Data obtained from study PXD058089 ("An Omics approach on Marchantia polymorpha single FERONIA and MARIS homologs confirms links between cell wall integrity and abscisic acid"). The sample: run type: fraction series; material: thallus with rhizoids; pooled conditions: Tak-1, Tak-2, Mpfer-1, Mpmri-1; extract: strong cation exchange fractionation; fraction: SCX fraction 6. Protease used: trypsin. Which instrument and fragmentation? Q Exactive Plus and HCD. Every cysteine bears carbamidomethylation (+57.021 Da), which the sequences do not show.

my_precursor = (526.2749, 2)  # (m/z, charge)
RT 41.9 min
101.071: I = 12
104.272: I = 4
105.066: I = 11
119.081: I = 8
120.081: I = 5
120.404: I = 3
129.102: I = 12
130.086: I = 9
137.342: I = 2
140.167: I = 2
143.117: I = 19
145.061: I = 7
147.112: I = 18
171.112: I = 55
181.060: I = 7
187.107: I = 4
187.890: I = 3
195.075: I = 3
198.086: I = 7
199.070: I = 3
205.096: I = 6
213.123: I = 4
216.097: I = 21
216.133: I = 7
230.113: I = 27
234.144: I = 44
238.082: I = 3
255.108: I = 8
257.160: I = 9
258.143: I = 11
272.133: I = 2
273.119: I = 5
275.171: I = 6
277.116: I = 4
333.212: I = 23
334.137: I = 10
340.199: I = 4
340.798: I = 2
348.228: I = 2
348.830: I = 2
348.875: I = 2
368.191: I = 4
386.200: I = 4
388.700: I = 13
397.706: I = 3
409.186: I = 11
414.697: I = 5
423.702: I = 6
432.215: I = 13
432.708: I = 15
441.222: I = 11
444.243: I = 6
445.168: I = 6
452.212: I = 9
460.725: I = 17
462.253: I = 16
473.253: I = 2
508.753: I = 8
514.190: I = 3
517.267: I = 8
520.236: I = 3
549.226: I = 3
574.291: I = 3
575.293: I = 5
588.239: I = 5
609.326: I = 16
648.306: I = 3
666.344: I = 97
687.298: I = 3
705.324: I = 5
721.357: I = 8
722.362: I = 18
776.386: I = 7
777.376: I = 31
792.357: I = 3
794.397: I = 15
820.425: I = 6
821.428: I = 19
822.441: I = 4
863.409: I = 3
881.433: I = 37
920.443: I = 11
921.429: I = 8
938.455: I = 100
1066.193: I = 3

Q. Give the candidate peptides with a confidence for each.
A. LGSQGFEVSK [confident]

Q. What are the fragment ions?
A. [(101.071, "imm Q"), (120.081, "imm F"), (129.102, "y_1-H2O+"), (130.086, "y_1-NH3+"), (143.117, "a_2+"), (145.061, "int. GS"), (147.112, "y_1+"), (171.112, "b_2+"), (187.107, "int. VS"), (198.086, "int. SQ-H2O"), (205.096, "int. GF"), (216.097, "int. SQ"), (216.133, "y_2-H2O+"), (234.144, "y_2+"), (255.108, "int. GSQ-H2O"), (258.143, "b_3+"), (273.119, "int. GSQ"), (277.116, "int. FE"), (333.212, "y_3+"), (334.137, "int. GFE"), (368.191, "b_4-H2O+"), (386.200, "b_4+"), (388.700, "y_7-H2O++"), (397.706, "y_7++"), (432.215, "y_8-H2O++"), (432.708, "y_8-NH3++"), (441.222, "y_8++"), (444.243, "y_4-H2O+"), (460.725, "y_9-H2O++"), (462.253, "y_4+"), (517.267, "prec-H2O++"), (609.326, "y_5+"), (666.344, "y_6+"), (776.386, "y_7-H2O+"), (777.376, "y_7-NH3+"), (794.397, "y_7+"), (881.433, "y_8+"), (920.443, "y_9-H2O+"), (921.429, "y_9-NH3+"), (938.455, "y_9+")]

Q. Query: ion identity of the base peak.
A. The ion observed at m/z 938.455 is y_9+. It represents the last 9 residues (GSQGFEVSK), charge 1+.

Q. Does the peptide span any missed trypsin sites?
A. No missed cleavages.